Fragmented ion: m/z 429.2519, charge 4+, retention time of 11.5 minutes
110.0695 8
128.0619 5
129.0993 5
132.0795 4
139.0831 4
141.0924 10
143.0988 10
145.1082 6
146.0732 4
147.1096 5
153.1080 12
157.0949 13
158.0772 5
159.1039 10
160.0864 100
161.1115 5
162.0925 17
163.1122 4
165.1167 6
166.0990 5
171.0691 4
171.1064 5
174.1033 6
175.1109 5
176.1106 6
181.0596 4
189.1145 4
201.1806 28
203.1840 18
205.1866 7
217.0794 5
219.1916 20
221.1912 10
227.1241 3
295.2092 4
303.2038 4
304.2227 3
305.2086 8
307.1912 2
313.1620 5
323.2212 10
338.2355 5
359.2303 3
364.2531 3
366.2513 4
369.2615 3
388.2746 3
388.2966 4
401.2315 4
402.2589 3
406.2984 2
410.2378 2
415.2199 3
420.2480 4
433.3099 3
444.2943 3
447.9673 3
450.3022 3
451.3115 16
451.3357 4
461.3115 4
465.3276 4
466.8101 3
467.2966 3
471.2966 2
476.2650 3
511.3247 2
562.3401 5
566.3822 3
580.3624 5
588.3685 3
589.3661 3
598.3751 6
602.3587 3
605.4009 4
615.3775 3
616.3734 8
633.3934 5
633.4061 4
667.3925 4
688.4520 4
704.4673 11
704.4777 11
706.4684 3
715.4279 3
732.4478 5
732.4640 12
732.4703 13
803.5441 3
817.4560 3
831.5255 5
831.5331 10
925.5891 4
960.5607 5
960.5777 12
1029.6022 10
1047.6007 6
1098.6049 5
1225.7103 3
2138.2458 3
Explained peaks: 451.3115: y1 +K(+304.21), 580.3624: y2 +E, 667.3925: y3 +S, 461.3115: b1 +(+304.21)-R, 633.3934: b3 +AT, 732.4640: b4 +V, 831.5331: b5 +V, 960.5777: b6 +E, 1047.6007: b7 +S, 562.3401: y2-H2O, 615.3775: b3-H2O, 616.3734: b3-NH3, 715.4279: b4-NH3, 1029.6022: b7-H2O, 605.4009: a3, 704.4673: a4, 305.2086: whole tag
Match: (+304.21)-RATVVESSEK(+304.21), probability 99%
Molecular formula: C59[13C]14H128N20[15N]2O24
Precursor error: -5.7 ppm
From protein: 14-3-3 protein gamma (Ywhag, P61982)
Organism: Mus musculus
Neutral mass: 1712.978 Da

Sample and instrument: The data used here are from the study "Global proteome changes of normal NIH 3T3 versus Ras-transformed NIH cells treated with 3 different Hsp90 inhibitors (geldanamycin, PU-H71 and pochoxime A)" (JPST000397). The material is from Mus musculus. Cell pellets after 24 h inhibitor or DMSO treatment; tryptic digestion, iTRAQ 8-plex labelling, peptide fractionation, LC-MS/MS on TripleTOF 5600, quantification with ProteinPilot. The sample: material: cultured fibroblast cells; time: 24 h treatment; medium: DMEM with 10% fetal bovine serum; mixed in run: normal NIH-3T3 and Ras-transformed NIH-3T3 cells treated with vehicle (DMSO), geldanamycin, PU-H71 or pochoxime A. Proteolysis: trypsin. Spectrometer: TripleTOF 5600.